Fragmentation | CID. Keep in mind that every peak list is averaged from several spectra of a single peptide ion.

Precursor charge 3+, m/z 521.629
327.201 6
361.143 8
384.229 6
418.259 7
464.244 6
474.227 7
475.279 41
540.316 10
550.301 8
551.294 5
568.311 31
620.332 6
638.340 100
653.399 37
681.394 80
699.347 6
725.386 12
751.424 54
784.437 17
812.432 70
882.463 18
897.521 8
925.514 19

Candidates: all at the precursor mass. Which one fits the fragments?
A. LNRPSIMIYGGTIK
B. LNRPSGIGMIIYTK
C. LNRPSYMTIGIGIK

Final answer: A, LNRPSIMIYGGTIK.

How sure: 0.99
Ions assigned: 384.229 = b3 | 418.259 = y4 | 475.279 = y5 | 540.316 = a5 | 550.301 = b5-H2O | 568.311 = b5 | 620.332 = y6-H2O | 638.340 = y6 | 653.399 = a6 | 681.394 = b6 | 725.386 = y13 2+ | 751.424 = y7 | 784.437 = a7 | 812.432 = b7 | 882.463 = y8 | 897.521 = a8 | 925.514 = b8